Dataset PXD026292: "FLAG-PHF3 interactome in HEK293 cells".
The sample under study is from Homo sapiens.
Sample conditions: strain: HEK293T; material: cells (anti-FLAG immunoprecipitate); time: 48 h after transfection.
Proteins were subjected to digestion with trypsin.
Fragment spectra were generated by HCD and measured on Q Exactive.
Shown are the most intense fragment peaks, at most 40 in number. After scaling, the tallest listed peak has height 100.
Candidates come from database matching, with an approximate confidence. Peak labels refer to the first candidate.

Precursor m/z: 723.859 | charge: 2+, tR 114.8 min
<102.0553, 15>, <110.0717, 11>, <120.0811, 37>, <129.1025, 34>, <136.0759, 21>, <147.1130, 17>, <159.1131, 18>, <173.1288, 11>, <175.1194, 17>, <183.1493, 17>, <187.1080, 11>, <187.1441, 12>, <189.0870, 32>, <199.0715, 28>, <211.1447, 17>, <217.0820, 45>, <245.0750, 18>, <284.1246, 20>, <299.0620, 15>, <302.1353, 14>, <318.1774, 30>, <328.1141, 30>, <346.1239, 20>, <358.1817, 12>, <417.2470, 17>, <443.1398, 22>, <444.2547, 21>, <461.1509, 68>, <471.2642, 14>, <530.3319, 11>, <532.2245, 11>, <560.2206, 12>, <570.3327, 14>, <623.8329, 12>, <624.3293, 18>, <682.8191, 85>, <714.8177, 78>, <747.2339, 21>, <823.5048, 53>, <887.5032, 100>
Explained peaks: {"y1 +K": 147.11, "y3 +GN": 318.18, "y4 +V": 417.25, "y5 +L": 530.33, "y8 +PM[Oxidation]I": 887.50, "y8++": 444.25, "b2 +DT": 217.08, "b3 +E": 346.12, "b4 +D": 461.15, "b5 +V": 560.22, "y1-H2O": 129.10, "y8-CH4SO": 823.50, "b2-H2O": 199.07, "b3-H2O": 328.11, "b4-H2O": 443.14, "a2": 189.09, "a5": 532.22, "internal ED": 245.08, "internal PM[Oxidation]I": 358.18, "internal PM[Oxidation]IL": 471.26, "internal PM[Oxidation]ILV": 570.33, "Imm-E": 102.06}
Proposed peptide: DTEDVPM[Oxidation]ILVGNK - 99%
Mods: oxidation on M7 | Formula: C61H103N15O23S | Bond coverage: 8 of 12 | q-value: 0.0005 | From protein: Ras-related protein Rap-1A (RAP1A, P62834) | Position in protein: 105-117 | Observed mass: 1445.703 Da | Residues the ladder does not order: D1-T2, P6-I8, G11-N12